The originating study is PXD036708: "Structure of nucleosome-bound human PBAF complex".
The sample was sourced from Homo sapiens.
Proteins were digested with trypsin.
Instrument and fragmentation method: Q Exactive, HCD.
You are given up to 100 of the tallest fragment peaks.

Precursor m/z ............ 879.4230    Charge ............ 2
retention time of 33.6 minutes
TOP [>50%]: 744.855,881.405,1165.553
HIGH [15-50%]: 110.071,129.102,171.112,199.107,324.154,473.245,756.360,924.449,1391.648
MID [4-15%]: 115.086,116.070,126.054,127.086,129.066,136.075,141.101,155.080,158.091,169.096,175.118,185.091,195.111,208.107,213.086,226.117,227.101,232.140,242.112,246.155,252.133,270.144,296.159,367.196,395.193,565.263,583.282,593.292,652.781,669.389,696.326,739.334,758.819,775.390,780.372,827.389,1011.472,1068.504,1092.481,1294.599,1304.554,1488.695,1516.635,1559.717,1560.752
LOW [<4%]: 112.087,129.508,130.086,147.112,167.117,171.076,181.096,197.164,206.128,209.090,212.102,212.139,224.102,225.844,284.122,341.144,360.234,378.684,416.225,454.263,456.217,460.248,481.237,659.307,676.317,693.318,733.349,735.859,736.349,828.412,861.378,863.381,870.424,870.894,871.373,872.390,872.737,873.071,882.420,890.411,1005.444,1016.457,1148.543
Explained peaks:
175.12  y1 +R
232.14  y2 +G
416.23  y4 +PS
473.25  y5 +G
659.31  y7 +GE
756.36  y8 +P
827.39  y9 +A
924.45  y10 +P
1011.47  y11 +S
1068.50  y12 +G
1165.55  y13 +P
583.28  y13(2+)
1294.60  y14 +E
1391.65  y15 +P
696.33  y15(2+)
1488.70  y16 +P
744.86  y16(2+)
780.37  y17(2+) +A
199.11  b2 +TP
270.14  b3 +A
367.20  b4 +P
593.29  b6 +PE
158.09  y1-NH3
456.22  y5-NH3
739.33  y8-NH3
181.10  b2-H2O
252.13  b3-H2O
171.11  a2
870.42  prec-H2O(2+)
127.09  int(PG-CO)
141.10  int(PA-CO)
155.08  int(PG)
167.12  int(PP-CO)
169.10  int(PA)
185.09  int(SP)
195.11  int(PP)
209.09  int(PE-H2O)
224.10  int(PGS-H2O)
226.12  int(APG)
227.10  int(PE)
242.11  int(PGS)
284.12  int(EPG)
324.15  int(PPE)
341.14  int(PGEG)
395.19  int(APPE)
565.26  int(PPEPGS)
112.09  imm. R-NH3
Putative IDs: {"TPAPPEPGSPAPGEGPSGR": "99%"}
PTMs: none; Elemental formula: C75H116N22O27; Explained intensity: 63%; Cleavages seen: 15 of 18; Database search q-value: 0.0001; From protein: TCF3 fusion partner (TFPT, P0C1Z6); Order taken from the database: T1-P2, G13-E14, P16-S17